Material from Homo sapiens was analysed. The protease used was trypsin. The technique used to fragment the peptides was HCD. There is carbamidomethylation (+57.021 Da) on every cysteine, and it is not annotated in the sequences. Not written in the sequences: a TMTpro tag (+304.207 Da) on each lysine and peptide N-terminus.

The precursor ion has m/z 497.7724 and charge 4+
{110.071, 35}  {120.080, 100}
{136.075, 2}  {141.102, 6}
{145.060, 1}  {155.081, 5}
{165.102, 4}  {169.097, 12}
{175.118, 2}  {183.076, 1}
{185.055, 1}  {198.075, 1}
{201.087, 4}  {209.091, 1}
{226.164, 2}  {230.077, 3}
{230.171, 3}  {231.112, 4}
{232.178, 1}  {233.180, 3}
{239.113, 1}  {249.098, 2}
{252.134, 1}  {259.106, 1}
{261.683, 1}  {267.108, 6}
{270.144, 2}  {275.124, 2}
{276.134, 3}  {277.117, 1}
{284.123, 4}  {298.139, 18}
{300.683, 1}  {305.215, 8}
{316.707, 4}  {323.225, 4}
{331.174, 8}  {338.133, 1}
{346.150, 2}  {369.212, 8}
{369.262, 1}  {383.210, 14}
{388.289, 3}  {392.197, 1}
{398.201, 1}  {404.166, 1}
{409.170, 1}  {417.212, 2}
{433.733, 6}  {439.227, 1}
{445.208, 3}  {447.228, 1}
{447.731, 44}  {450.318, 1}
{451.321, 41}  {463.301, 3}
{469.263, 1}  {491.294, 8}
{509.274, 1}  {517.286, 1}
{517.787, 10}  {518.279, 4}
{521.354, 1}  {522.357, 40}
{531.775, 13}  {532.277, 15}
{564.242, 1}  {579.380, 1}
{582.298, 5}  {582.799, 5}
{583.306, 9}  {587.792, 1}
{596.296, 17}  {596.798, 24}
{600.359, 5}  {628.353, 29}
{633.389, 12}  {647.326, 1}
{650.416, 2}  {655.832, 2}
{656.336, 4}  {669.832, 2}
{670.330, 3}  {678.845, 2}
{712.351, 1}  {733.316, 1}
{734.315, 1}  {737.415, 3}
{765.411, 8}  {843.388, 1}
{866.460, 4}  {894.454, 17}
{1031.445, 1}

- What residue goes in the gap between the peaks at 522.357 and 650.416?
  Taking the difference yields 128.059, in agreement with glutamine (Q), residue mass 128.059.

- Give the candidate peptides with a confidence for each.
  WHHEPAEFQAK
Probability: 0.99
Alternative assignments: none found

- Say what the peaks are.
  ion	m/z
H immonium	110.071
F immonium	120.080
internal PA-CO	141.102
internal PA	169.097
internal AE-H2O	183.076
internal AE	201.087
y1^2+	226.164
internal HE-CO	239.113
internal HE-H2O	249.098
internal EF-H2O	259.106
y2^2+	261.683
internal HE	267.108
internal HH	275.124
internal FQ	276.134
internal EF	277.117
internal EPA	298.139
intact tag	305.215
b5^3+	331.174
b3^2+	383.210
internal HHE	404.166
internal PAEF	445.208
b4^2+	447.731
y1	451.321
a1	463.301
b1	491.294
y2	522.357
b6^2+	531.775
b6^2+ iso1	532.277
b7^2+	596.296
b7^2+ iso1	596.798
a2	600.359
b2	628.353
y3-NH3	633.389
y3	650.416
b8^2+	669.832
a3	737.415
b3	765.411
a4	866.460
b4	894.454